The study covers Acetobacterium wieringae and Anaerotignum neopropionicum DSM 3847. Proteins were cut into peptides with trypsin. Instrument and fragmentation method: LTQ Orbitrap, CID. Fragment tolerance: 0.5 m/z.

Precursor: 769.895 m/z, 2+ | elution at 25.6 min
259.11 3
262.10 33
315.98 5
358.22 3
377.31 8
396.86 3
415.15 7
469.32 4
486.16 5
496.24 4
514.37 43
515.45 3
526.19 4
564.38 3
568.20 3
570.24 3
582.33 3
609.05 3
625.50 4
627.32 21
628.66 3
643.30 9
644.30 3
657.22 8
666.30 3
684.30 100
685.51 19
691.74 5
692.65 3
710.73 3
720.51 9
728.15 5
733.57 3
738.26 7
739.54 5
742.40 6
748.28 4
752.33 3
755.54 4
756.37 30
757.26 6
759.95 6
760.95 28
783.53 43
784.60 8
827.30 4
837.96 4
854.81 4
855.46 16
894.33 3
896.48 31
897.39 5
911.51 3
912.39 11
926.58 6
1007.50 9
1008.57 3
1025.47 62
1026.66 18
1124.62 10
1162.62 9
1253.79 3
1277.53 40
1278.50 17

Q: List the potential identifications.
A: VGEEVEIVGIHDSR
P(correct): 0.99

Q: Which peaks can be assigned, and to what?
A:
y2+: 262.10
y3+: 377.31
y5+: 627.32
y6+: 684.30
y7+: 783.53
y8+: 896.48
y9+: 1025.47
y10+: 1124.62
y13++: 720.51
b4+: 415.15
b6+: 643.30
b7+: 756.37
b8+: 855.46
b9+: 912.39
b11+: 1162.62
b12+: 1277.53
y6-H2O+: 666.30
b7-H2O+: 738.26
a5+: 486.16
y4+ or b5+: 514.37
b10-H2O+ or y9-H2O+: 1007.50
p-H2O++: 760.95
b6+ isotope: 644.30
b7+ isotope: 757.26
y7+ isotope: 784.60
y8+ isotope: 897.39
y9+ isotope: 1026.66
b12+ isotope: 1278.50

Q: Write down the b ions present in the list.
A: b4, b6, b7, b8, b9, b11 and b12.

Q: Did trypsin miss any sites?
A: Zero missed sites.